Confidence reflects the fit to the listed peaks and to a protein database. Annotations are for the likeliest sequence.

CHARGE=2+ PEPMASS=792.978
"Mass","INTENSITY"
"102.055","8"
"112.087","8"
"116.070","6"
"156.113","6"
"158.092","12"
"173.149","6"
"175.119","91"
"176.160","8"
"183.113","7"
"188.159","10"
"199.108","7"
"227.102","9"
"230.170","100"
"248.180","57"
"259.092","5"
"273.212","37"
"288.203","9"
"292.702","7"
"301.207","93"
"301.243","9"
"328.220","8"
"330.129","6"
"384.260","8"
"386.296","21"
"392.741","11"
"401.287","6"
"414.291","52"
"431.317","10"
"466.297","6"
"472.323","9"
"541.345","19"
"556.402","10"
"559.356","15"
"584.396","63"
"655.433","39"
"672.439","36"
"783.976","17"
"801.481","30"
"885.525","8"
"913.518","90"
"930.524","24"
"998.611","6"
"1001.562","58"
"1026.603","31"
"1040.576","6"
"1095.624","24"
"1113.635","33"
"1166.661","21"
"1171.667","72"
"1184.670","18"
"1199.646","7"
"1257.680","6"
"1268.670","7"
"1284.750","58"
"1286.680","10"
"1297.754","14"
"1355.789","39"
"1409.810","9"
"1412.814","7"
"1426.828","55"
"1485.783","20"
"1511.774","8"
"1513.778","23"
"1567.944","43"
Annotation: 175.12 (y1), 288.20 (y2), 401.29 (y3), 472.32 (y4), 559.36 (y5), 672.44 (y6), 801.48 (y7), 930.52 (y8), 1001.56 (y9), 584.40 (b3), 655.43 (b4), 913.52 (b6), 1026.60 (b7), 1113.64 (b8), 1184.67 (b9), 1297.75 (b10), 158.09 (y1-NH3), 384.26 (y3-NH3), 541.35 (y5-H2O), 1095.62 (b8-H2O), 1166.66 (b9-H2O), 556.40 (a3), 885.53 (a6), 998.61 (a7), 783.98 (precursor-H2O^2), 259.09 (int(EE)), 330.13 (int(AEE)), 102.06 (immonium E), 112.09 (immonium R-NH3), 230.17 (intact tag)
Sequence: [+42.0106]-AIK[+229.1629]AEEISALLR
Confidence: near certain, 99%
Modifications: acetylation on the N-terminus and a TMT 6/10/11-plex tag on K3 | Monoisotopic mass: 1583.9449 Da | Explained intensity: 53% | Cleavages seen: 9 of 11 | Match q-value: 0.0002 | Protein: ATP synthase subunit alpha (atpA, P63675) | Position in protein: 2-13 | Organism: Staphylococcus aureus | Measured neutral mass: 1583.941 Da | Order taken from the database: A1-K3

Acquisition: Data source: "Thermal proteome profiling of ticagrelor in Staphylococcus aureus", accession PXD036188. Material from Staphylococcus aureus was analysed. Two-dimensional thermal proteome profiling (temperature and ticagrelor concentration) was used to find proteins whose stability or abundance changes when Staphylococcus aureus lysate or live cells are exposed to the antiplatelet drug ticagrelor. This was part of a study of drug combinations in Gram-positive bacteria, where ticagrelor synergised with cationic antibiotics. The sample: tmt mix: ticagrelor doses and temperatures (2D thermal proteome profiling). For digestion, trypsin was used. For these measurements the instrument was Q Exactive.